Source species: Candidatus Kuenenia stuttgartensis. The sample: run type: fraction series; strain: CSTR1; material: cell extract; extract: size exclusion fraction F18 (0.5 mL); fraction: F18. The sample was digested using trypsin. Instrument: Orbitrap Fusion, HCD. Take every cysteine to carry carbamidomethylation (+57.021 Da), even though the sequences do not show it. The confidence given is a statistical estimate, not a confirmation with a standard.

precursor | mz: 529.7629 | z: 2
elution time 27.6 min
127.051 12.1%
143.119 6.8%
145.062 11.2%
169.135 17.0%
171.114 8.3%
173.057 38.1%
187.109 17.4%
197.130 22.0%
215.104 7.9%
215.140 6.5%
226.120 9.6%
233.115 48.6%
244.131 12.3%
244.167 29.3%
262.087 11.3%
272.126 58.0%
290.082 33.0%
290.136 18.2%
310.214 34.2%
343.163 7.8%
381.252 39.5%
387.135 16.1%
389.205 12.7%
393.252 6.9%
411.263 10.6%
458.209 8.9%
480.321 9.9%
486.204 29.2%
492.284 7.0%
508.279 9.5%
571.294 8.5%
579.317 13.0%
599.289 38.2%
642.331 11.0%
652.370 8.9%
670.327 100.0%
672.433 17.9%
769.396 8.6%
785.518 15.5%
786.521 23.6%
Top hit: CEPVLAVGDV
How sure: 0.99
PTMs: only the fixed ones; Calculated mass: 1057.5114 Da; Precursor mass error: -0.1 ppm; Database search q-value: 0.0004; Protein: Small ribosomal subunit protein bS6 (RpsF, Q1Q7G9); Measured neutral mass: 1057.511 Da
Identified fragments:
127.051 12.1% [?]
143.119 6.8% [internal-AV-CO]
145.062 11.2% [internal-GD-CO]
169.135 17.0% [internal-PV-CO]
171.114 8.3% [internal-AV]
173.057 38.1% [internal-GD]
187.109 17.4% [?]
197.130 22.0% [internal-PV]
215.104 7.9% [y2-H2O]
215.140 6.5% [?]
226.120 9.6% [?]
233.115 48.6% [y2]
244.131 12.3% [?]
244.167 29.3% [?]
262.087 11.3% [a2]
272.126 58.0% [y3-H2O]
290.082 33.0% [b2]
290.136 18.2% [y3]
310.214 34.2% [internal-PVL]
343.163 7.8% [internal-AVGD]
381.252 39.5% [internal-PVLA]
387.135 16.1% [b3]
389.205 12.7% [y4]
393.252 6.9% [?]
411.263 10.6% [?]
458.209 8.9% [a4]
480.321 9.9% [internal-PVLAV]
486.204 29.2% [b4]
492.284 7.0% [?]
508.279 9.5% [?]
571.294 8.5% [a5]
579.317 13.0% [?]
599.289 38.2% [b5]
642.331 11.0% [a6]
652.370 8.9% [?]
670.327 100.0% [b6]
672.433 17.9% [?]
769.396 8.6% [b7]
785.518 15.5% [?]
786.521 23.6% [?]